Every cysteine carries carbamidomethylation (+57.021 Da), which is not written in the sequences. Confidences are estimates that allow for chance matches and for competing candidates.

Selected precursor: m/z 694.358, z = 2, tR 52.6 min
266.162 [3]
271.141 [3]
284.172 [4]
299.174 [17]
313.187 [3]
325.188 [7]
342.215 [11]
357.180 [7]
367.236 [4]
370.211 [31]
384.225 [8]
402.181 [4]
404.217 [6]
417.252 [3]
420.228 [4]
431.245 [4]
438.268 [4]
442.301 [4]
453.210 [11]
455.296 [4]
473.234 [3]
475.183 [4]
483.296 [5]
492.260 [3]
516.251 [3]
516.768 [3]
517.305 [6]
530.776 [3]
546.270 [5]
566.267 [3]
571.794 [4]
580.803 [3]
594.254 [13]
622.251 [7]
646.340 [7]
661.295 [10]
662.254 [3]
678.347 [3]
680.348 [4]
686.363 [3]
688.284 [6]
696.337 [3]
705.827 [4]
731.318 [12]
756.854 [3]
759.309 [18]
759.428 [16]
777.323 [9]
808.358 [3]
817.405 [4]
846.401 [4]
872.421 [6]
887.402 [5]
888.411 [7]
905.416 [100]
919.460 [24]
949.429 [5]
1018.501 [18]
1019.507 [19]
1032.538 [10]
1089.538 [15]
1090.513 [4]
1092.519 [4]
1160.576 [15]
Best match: GAVAAIPFDDFHK - confident
Matched intensity: 58%
Order not fixed by the main ion series: G1-V3, H12-K13
Fragment assignments: y2+ 284.17, y3+ 431.25, y4+ 546.27, y5+ 661.30, y6+ 808.36, y7+ 905.42, y7++ 453.21, y8+ 1018.50, y9+ 1089.54, y10+ 1160.58, b4+ 299.17, b5+ 370.21, b6+ 483.30, y2-H2O+ 266.16, y7-H2O+ 887.40, y10-H2O++ 571.79, a5+ 342.22, a6+ 455.30, internal AVAA 313.19, internal PFDD 475.18, internal PFDDF 622.25, internal PFDDFH 759.31, y8+ iso1 1019.51

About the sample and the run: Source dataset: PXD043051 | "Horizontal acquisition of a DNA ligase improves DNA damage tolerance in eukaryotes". The sample was taken from Adineta vaga. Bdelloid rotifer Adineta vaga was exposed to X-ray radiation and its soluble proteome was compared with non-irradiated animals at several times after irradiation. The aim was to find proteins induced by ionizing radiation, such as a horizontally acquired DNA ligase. Sample details: material: whole animal soluble protein extract. The proteins were cleaved with trypsin. The instrument used was timsTOF Pro.